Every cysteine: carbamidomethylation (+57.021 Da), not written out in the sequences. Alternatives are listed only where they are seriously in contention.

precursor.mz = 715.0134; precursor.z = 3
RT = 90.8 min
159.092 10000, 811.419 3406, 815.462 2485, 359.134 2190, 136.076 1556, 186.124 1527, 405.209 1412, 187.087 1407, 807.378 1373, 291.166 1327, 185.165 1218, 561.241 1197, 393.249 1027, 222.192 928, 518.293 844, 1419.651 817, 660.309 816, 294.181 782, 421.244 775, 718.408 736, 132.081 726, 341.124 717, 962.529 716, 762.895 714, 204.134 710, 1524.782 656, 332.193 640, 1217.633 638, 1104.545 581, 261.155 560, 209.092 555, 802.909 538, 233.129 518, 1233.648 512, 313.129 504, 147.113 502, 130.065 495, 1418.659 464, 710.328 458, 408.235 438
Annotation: nothing assigned
Best match: not identified

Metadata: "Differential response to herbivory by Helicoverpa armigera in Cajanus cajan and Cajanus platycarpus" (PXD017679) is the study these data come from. This sample is of Cajanus cajan origin. Conditions of this sample: material: leaf. The peptides result from digestion with trypsin. Mass spectrometer used: Q Exactive HF.